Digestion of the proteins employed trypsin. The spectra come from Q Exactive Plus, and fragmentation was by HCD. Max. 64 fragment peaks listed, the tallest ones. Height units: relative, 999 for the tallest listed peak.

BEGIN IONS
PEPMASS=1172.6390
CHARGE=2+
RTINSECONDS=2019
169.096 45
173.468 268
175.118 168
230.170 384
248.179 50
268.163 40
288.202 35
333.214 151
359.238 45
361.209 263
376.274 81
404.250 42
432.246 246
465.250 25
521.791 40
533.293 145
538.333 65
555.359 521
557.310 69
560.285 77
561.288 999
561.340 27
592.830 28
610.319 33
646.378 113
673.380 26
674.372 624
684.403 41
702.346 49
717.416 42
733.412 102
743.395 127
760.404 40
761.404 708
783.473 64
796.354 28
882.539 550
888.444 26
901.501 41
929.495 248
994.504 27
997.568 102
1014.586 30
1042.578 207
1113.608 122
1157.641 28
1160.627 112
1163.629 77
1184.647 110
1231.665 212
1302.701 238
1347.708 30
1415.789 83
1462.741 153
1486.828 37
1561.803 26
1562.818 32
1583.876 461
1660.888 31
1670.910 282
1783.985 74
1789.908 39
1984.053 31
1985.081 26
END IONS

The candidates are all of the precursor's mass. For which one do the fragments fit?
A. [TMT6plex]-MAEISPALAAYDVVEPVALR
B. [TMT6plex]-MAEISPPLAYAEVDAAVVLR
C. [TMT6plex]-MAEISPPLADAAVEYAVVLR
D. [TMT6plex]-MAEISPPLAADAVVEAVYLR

The answer is A, [TMT6plex]-MAEISPALAAYDVVEPVALR.

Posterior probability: 99%
Peak assignments: 561.288 [b3] | 761.404 [b5] | 674.372 [b4] | 882.539 [y8] | 555.359 [y5] | 1583.876 [y15] | 230.170 [cleaved tag] | 1670.910 [y16] | 361.209 [b1] | 929.495 [b7] | 432.246 [b2] | 1302.701 [y12] | 1231.665 [y11] | 1042.578 [b8] | 175.118 [y1] | 1462.741 [b12] | 333.214 [a1] | 533.293 [a3] | 743.395 [b5-H2O] | 1113.608 [b9] | 646.378 [a4] | 1160.627 [y10] | 1184.647 [b10] | 733.412 [a5] | 997.568 [y9] | 1415.789 [y13] | 1163.629 [prec-H2O++] | 1783.985 [y17] | 538.333 [y5-NH3] | 783.473 [y7] | 169.096 [PA internal] | 359.238 [y3] | 404.250 [a2] | 901.501 [a7] | 684.403 [y6] | 268.163 [PVA internal] | 1789.908 [b15] | 1486.828 [y14] | 288.202 [y2] | 1562.818 [b13 iso1] | 1660.888 [b14] | 1984.053 [y19] | 1347.708 [b11] | 1014.586 [a8] | 1561.803 [b13]